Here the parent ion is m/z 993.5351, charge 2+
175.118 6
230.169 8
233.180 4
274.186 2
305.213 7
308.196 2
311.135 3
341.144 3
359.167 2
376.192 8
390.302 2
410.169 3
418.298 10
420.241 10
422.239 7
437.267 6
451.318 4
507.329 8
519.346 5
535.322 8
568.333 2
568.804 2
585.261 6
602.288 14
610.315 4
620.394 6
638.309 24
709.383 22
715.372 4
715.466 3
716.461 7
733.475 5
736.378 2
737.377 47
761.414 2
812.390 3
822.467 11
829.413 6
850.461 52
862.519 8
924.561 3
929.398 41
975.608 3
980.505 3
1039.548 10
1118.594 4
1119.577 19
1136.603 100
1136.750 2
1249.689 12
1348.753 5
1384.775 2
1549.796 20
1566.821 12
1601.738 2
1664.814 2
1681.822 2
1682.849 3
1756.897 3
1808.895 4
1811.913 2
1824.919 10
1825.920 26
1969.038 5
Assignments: 175.118: y1; 376.192: y3; 602.288: y5; 715.372: y6; 829.413: y7; 1039.548: y9; 1136.603: y10; 568.804: y10²⁺; 1249.689: y11; 1348.753: y12; 1566.821: y13; 420.241: b1; 638.309: b2; 737.377: b3; 850.461: b4; 1384.775: b9; 359.167: y3-NH3; 585.261: y5-NH3; 812.390: y7-NH3; 1118.594: y10-H2O; 1119.577: y10-NH3; 1549.796: y13-NH3; 610.315: a2; 709.383: a3; 822.467: a4; 308.196: int. IPP; 341.144: int. PEN; 422.239: int. PPIN; 535.322: int. PPINL; 305.213: whole tag
Candidate peptides:
1. [TMTpro]-DW[Dioxidation]VIPPINLPENSR [90%]
Mods: a TMTpro tag on the N-terminus and dioxidation on W2 | Formula: C83[13C]7H141N21[15N]2O27 | Precursor error: +0.7 ppm | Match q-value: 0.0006 | Protein's organism: Mus musculus | Precursor neutral mass: 1985.056 Da

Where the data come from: The specimen is from Mus musculus. Recorded for this sample: strain: C57BL/6J; genotype: wild type; mixed in run: ages 6, 15, 24 and 30 months. Protease used: trypsin. The peptides were measured on Orbitrap Fusion Lumos.